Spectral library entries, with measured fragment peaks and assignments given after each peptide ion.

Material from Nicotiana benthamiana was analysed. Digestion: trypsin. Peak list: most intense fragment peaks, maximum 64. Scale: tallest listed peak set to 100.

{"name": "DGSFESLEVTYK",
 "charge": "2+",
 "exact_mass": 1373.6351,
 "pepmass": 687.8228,
 "msms": [
  {"mz": 1185.616, "intensity": 15},
  {"mz": 1147.585, "intensity": 34},
  {"mz": 1147.526, "intensity": 14},
  {"mz": 1145.533, "intensity": 12},
  {"mz": 1137.631, "intensity": 19},
  {"mz": 1116.564, "intensity": 16},
  {"mz": 1115.534, "intensity": 15},
  {"mz": 1084.600, "intensity": 28},
  {"mz": 1065.487, "intensity": 27, "ion": "b10"},
  {"mz": 1048.478, "intensity": 11},
  {"mz": 982.569, "intensity": 29},
  {"mz": 970.504, "intensity": 14},
  {"mz": 968.482, "intensity": 67, "ion": "y8"},
  {"mz": 966.498, "intensity": 11},
  {"mz": 901.945, "intensity": 13},
  {"mz": 900.518, "intensity": 13},
  {"mz": 899.513, "intensity": 10},
  {"mz": 844.414, "intensity": 17},
  {"mz": 839.454, "intensity": 100, "ion": "y7"},
  {"mz": 837.368, "intensity": 10},
  {"mz": 832.375, "intensity": 21},
  {"mz": 802.386, "intensity": 12},
  {"mz": 786.415, "intensity": 69},
  {"mz": 783.374, "intensity": 32},
  {"mz": 777.364, "intensity": 21},
  {"mz": 776.368, "intensity": 10},
  {"mz": 753.422, "intensity": 33},
  {"mz": 738.415, "intensity": 13},
  {"mz": 738.393, "intensity": 16},
  {"mz": 718.299, "intensity": 22, "ion": "b7-H2O"},
  {"mz": 701.267, "intensity": 17},
  {"mz": 696.362, "intensity": 16},
  {"mz": 678.860, "intensity": 92},
  {"mz": 660.329, "intensity": 20},
  {"mz": 647.359, "intensity": 25},
  {"mz": 642.239, "intensity": 10},
  {"mz": 641.314, "intensity": 21},
  {"mz": 639.335, "intensity": 18, "ion": "y5"},
  {"mz": 622.325, "intensity": 13},
  {"mz": 606.324, "intensity": 20},
  {"mz": 601.327, "intensity": 11},
  {"mz": 595.291, "intensity": 32},
  {"mz": 590.302, "intensity": 20},
  {"mz": 577.297, "intensity": 14},
  {"mz": 574.290, "intensity": 14},
  {"mz": 573.329, "intensity": 18},
  {"mz": 573.265, "intensity": 35},
  {"mz": 563.759, "intensity": 27},
  {"mz": 557.317, "intensity": 18},
  {"mz": 537.200, "intensity": 25},
  {"mz": 485.210, "intensity": 13},
  {"mz": 477.238, "intensity": 18},
  {"mz": 458.198, "intensity": 13},
  {"mz": 419.216, "intensity": 15},
  {"mz": 411.220, "intensity": 46, "ion": "y3"},
  {"mz": 407.149, "intensity": 18, "ion": "b4"},
  {"mz": 397.210, "intensity": 20},
  {"mz": 395.125, "intensity": 16},
  {"mz": 371.119, "intensity": 17},
  {"mz": 354.207, "intensity": 22},
  {"mz": 344.117, "intensity": 15},
  {"mz": 279.150, "intensity": 18},
  {"mz": 260.087, "intensity": 27, "ion": "b3"},
  {"mz": 215.117, "intensity": 11}
]}
P(correct): 0.99

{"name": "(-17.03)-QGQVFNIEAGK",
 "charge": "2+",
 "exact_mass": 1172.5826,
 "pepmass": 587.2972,
 "msms": [
  {"mz": 885.459, "intensity": 4},
  {"mz": 878.485, "intensity": 13},
  {"mz": 877.469, "intensity": 5, "ion": "y8"},
  {"mz": 843.427, "intensity": 8},
  {"mz": 832.343, "intensity": 10},
  {"mz": 822.397, "intensity": 4},
  {"mz": 812.367, "intensity": 4},
  {"mz": 809.445, "intensity": 2},
  {"mz": 790.398, "intensity": 5},
  {"mz": 778.435, "intensity": 4},
  {"mz": 778.408, "intensity": 100, "ion": "y7"},
  {"mz": 778.264, "intensity": 4},
  {"mz": 771.394, "intensity": 20},
  {"mz": 770.385, "intensity": 3, "ion": "b7"},
  {"mz": 761.390, "intensity": 6, "ion": "y7-NH3"},
  {"mz": 750.344, "intensity": 3},
  {"mz": 748.706, "intensity": 8},
  {"mz": 743.393, "intensity": 6},
  {"mz": 741.429, "intensity": 2},
  {"mz": 736.240, "intensity": 5},
  {"mz": 725.365, "intensity": 5},
  {"mz": 703.386, "intensity": 5},
  {"mz": 680.373, "intensity": 10},
  {"mz": 675.333, "intensity": 6},
  {"mz": 655.034, "intensity": 8},
  {"mz": 649.250, "intensity": 3},
  {"mz": 647.351, "intensity": 2},
  {"mz": 646.366, "intensity": 3},
  {"mz": 635.266, "intensity": 3},
  {"mz": 631.339, "intensity": 70, "ion": "y6"},
  {"mz": 613.281, "intensity": 9},
  {"mz": 579.302, "intensity": 11},
  {"mz": 577.787, "intensity": 15},
  {"mz": 548.247, "intensity": 12},
  {"mz": 544.458, "intensity": 4},
  {"mz": 526.283, "intensity": 2},
  {"mz": 526.229, "intensity": 4, "ion": "b5-NH3"},
  {"mz": 517.293, "intensity": 9, "ion": "y5"},
  {"mz": 494.279, "intensity": 5},
  {"mz": 493.667, "intensity": 7},
  {"mz": 489.250, "intensity": 6},
  {"mz": 405.217, "intensity": 7},
  {"mz": 404.223, "intensity": 7},
  {"mz": 404.210, "intensity": 6, "ion": "y4"},
  {"mz": 396.189, "intensity": 55, "ion": "b4"},
  {"mz": 371.189, "intensity": 4, "ion": "internal IEAG"},
  {"mz": 368.192, "intensity": 22, "ion": "a4"},
  {"mz": 358.176, "intensity": 6},
  {"mz": 326.205, "intensity": 7},
  {"mz": 297.118, "intensity": 19, "ion": "b3"},
  {"mz": 265.113, "intensity": 6}
]}
P(correct): 0.99

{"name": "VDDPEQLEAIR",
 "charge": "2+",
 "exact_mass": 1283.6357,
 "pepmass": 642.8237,
 "msms": [
  {"mz": 1186.574, "intensity": 21},
  {"mz": 1185.595, "intensity": 23, "ion": "y10"},
  {"mz": 1185.551, "intensity": 2},
  {"mz": 1070.547, "intensity": 8, "ion": "y9"},
  {"mz": 1065.543, "intensity": 7},
  {"mz": 1056.525, "intensity": 7},
  {"mz": 1046.599, "intensity": 7},
  {"mz": 1039.488, "intensity": 8},
  {"mz": 1021.505, "intensity": 18},
  {"mz": 1021.441, "intensity": 7},
  {"mz": 996.436, "intensity": 9},
  {"mz": 985.674, "intensity": 3},
  {"mz": 984.568, "intensity": 2},
  {"mz": 975.399, "intensity": 13},
  {"mz": 968.441, "intensity": 4},
  {"mz": 955.522, "intensity": 100, "ion": "y8"},
  {"mz": 955.519, "intensity": 52},
  {"mz": 942.492, "intensity": 5},
  {"mz": 936.496, "intensity": 5},
  {"mz": 908.423, "intensity": 8},
  {"mz": 896.447, "intensity": 7},
  {"mz": 888.463, "intensity": 5},
  {"mz": 858.473, "intensity": 16, "ion": "y7"},
  {"mz": 856.292, "intensity": 8},
  {"mz": 840.477, "intensity": 7},
  {"mz": 814.365, "intensity": 11},
  {"mz": 812.457, "intensity": 4},
  {"mz": 811.421, "intensity": 9},
  {"mz": 809.423, "intensity": 7},
  {"mz": 806.381, "intensity": 6},
  {"mz": 800.461, "intensity": 3},
  {"mz": 799.375, "intensity": 8},
  {"mz": 795.459, "intensity": 3},
  {"mz": 769.367, "intensity": 4},
  {"mz": 732.367, "intensity": 10},
  {"mz": 730.409, "intensity": 7},
  {"mz": 729.428, "intensity": 40, "ion": "y6"},
  {"mz": 684.279, "intensity": 7, "ion": "b6"},
  {"mz": 680.283, "intensity": 12},
  {"mz": 639.287, "intensity": 6},
  {"mz": 634.310, "intensity": 5, "ion": "parent-NH3(2+)"},
  {"mz": 633.827, "intensity": 10, "ion": "parent-H2O(2+)"},
  {"mz": 612.288, "intensity": 9},
  {"mz": 601.368, "intensity": 52, "ion": "y5"},
  {"mz": 597.282, "intensity": 11},
  {"mz": 569.326, "intensity": 4},
  {"mz": 556.244, "intensity": 8},
  {"mz": 554.241, "intensity": 5},
  {"mz": 537.302, "intensity": 8},
  {"mz": 536.275, "intensity": 41},
  {"mz": 532.759, "intensity": 12},
  {"mz": 492.311, "intensity": 9},
  {"mz": 488.280, "intensity": 46, "ion": "y4"},
  {"mz": 476.217, "intensity": 11},
  {"mz": 472.245, "intensity": 6},
  {"mz": 470.195, "intensity": 7},
  {"mz": 468.238, "intensity": 11},
  {"mz": 361.190, "intensity": 8},
  {"mz": 359.246, "intensity": 16, "ion": "y3"},
  {"mz": 358.241, "intensity": 8},
  {"mz": 330.769, "intensity": 5},
  {"mz": 330.140, "intensity": 8},
  {"mz": 330.128, "intensity": 13, "ion": "b3"},
  {"mz": 215.105, "intensity": 8, "ion": "b2"}
]}
P(correct): 0.99

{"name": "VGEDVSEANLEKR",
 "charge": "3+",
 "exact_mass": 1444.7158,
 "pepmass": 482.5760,
 "msms": [
  {"mz": 1346.652, "intensity": 100, "ion": "y12"},
  {"mz": 1047.582, "intensity": 5},
  {"mz": 1045.581, "intensity": 3, "ion": "y9"},
  {"mz": 950.312, "intensity": 2},
  {"mz": 947.480, "intensity": 4},
  {"mz": 946.504, "intensity": 18},
  {"mz": 946.492, "intensity": 44, "ion": "y8"},
  {"mz": 938.462, "intensity": 2},
  {"mz": 852.961, "intensity": 5},
  {"mz": 842.431, "intensity": 4, "ion": "y7-NH3"},
  {"mz": 818.434, "intensity": 4},
  {"mz": 764.394, "intensity": 6},
  {"mz": 733.441, "intensity": 4},
  {"mz": 731.423, "intensity": 11},
  {"mz": 730.426, "intensity": 2, "ion": "y6"},
  {"mz": 710.428, "intensity": 4},
  {"mz": 708.349, "intensity": 4},
  {"mz": 687.824, "intensity": 12},
  {"mz": 678.343, "intensity": 3},
  {"mz": 677.498, "intensity": 3},
  {"mz": 675.419, "intensity": 8},
  {"mz": 674.168, "intensity": 9},
  {"mz": 671.355, "intensity": 3},
  {"mz": 670.283, "intensity": 3},
  {"mz": 660.378, "intensity": 5},
  {"mz": 651.084, "intensity": 1},
  {"mz": 650.349, "intensity": 3},
  {"mz": 645.326, "intensity": 17, "ion": "y11(2+)"},
  {"mz": 636.310, "intensity": 6, "ion": "b12(2+)"},
  {"mz": 606.340, "intensity": 4},
  {"mz": 603.027, "intensity": 3},
  {"mz": 602.358, "intensity": 4},
  {"mz": 582.303, "intensity": 6},
  {"mz": 581.293, "intensity": 6},
  {"mz": 577.289, "intensity": 3},
  {"mz": 575.819, "intensity": 6},
  {"mz": 556.325, "intensity": 2},
  {"mz": 549.815, "intensity": 5},
  {"mz": 540.225, "intensity": 6},
  {"mz": 525.194, "intensity": 6},
  {"mz": 523.795, "intensity": 5},
  {"mz": 523.287, "intensity": 6, "ion": "y9(2+)"},
  {"mz": 476.244, "intensity": 8},
  {"mz": 474.769, "intensity": 11},
  {"mz": 472.234, "intensity": 3},
  {"mz": 472.166, "intensity": 4},
  {"mz": 451.261, "intensity": 11},
  {"mz": 407.232, "intensity": 5},
  {"mz": 400.722, "intensity": 2},
  {"mz": 390.716, "intensity": 4},
  {"mz": 384.157, "intensity": 6},
  {"mz": 382.201, "intensity": 6}
]}
P(correct): 0.85

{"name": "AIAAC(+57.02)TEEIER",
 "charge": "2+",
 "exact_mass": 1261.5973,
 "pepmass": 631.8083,
 "msms": [
  {"mz": 1262.590, "intensity": 18},
  {"mz": 1261.637, "intensity": 80},
  {"mz": 1244.597, "intensity": 20},
  {"mz": 1078.486, "intensity": 100, "ion": "y9"},
  {"mz": 1039.483, "intensity": 4},
  {"mz": 1015.389, "intensity": 3},
  {"mz": 1007.447, "intensity": 55, "ion": "y8"},
  {"mz": 969.467, "intensity": 9},
  {"mz": 937.344, "intensity": 3},
  {"mz": 936.412, "intensity": 73, "ion": "y7"},
  {"mz": 867.425, "intensity": 4},
  {"mz": 864.385, "intensity": 3},
  {"mz": 862.410, "intensity": 8},
  {"mz": 861.410, "intensity": 5},
  {"mz": 846.359, "intensity": 9, "ion": "b8"},
  {"mz": 827.392, "intensity": 4},
  {"mz": 805.383, "intensity": 9},
  {"mz": 797.347, "intensity": 3},
  {"mz": 776.379, "intensity": 44, "ion": "y6"},
  {"mz": 775.338, "intensity": 3},
  {"mz": 749.363, "intensity": 3},
  {"mz": 675.331, "intensity": 29, "ion": "y5"},
  {"mz": 660.256, "intensity": 4},
  {"mz": 658.365, "intensity": 4},
  {"mz": 657.330, "intensity": 4, "ion": "y5-H2O"},
  {"mz": 633.855, "intensity": 4},
  {"mz": 622.832, "intensity": 4},
  {"mz": 618.233, "intensity": 4},
  {"mz": 601.246, "intensity": 4},
  {"mz": 598.802, "intensity": 3},
  {"mz": 598.302, "intensity": 3},
  {"mz": 596.798, "intensity": 7},
  {"mz": 596.286, "intensity": 3, "ion": "y10(2+)"},
  {"mz": 595.744, "intensity": 4},
  {"mz": 549.767, "intensity": 3},
  {"mz": 546.288, "intensity": 18, "ion": "y4"},
  {"mz": 545.233, "intensity": 3},
  {"mz": 540.236, "intensity": 7},
  {"mz": 536.292, "intensity": 3},
  {"mz": 534.253, "intensity": 4},
  {"mz": 531.735, "intensity": 3},
  {"mz": 504.225, "intensity": 6, "ion": "y8(2+)"},
  {"mz": 503.239, "intensity": 4},
  {"mz": 497.254, "intensity": 3},
  {"mz": 487.226, "intensity": 3, "ion": "b5"},
  {"mz": 485.726, "intensity": 3},
  {"mz": 481.245, "intensity": 5},
  {"mz": 479.255, "intensity": 3},
  {"mz": 476.730, "intensity": 6},
  {"mz": 476.224, "intensity": 3},
  {"mz": 469.206, "intensity": 9},
  {"mz": 468.710, "intensity": 9, "ion": "y7(2+)"},
  {"mz": 449.717, "intensity": 4},
  {"mz": 417.240, "intensity": 3, "ion": "y3"},
  {"mz": 405.170, "intensity": 4},
  {"mz": 404.182, "intensity": 3},
  {"mz": 404.158, "intensity": 6, "ion": "internal AAC(+57.02)T"},
  {"mz": 343.189, "intensity": 3},
  {"mz": 327.206, "intensity": 5, "ion": "b4"},
  {"mz": 327.196, "intensity": 6},
  {"mz": 325.825, "intensity": 3},
  {"mz": 314.152, "intensity": 5},
  {"mz": 303.115, "intensity": 9, "ion": "internal AAC(+57.02)"},
  {"mz": 256.166, "intensity": 8, "ion": "b3"}
]}
P(correct): 0.99